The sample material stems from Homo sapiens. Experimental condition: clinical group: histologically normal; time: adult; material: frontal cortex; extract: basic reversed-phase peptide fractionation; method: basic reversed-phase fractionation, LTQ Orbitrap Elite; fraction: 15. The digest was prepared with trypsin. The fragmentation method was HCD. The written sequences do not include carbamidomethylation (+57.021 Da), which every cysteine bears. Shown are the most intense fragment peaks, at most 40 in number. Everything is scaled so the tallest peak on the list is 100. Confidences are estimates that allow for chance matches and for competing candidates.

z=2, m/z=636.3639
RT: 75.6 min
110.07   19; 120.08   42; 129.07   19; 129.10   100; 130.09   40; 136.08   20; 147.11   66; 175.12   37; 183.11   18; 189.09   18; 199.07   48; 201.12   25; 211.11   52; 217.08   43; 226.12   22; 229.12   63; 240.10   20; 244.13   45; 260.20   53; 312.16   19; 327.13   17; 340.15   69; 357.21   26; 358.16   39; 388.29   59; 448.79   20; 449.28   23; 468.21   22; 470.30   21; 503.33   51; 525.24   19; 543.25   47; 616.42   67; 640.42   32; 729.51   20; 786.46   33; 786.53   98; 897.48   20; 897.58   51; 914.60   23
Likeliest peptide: LN[Deamidated]EQGLLDKLK (almost certain)
Modifications: deamidation on N2
Chemical formula: C56H98N14O19
Theoretical neutral mass: 1270.7133 Da
Intensity explained: 42%
Measured neutral mass: 1270.713 Da
Residues the ladder does not order: L1-N2, Q4-D8
Peak annotations: {"y1-H2O+": 129.10, "y1-NH3+": 130.09, "y1+": 147.11, "a2+": 201.12, "b2-H2O+": 211.11, "b2+": 229.12, "internal DK": 244.13, "y2+": 260.20, "b3-H2O+": 340.15, "internal LDK": 357.21, "b3+": 358.16, "y3+": 388.29}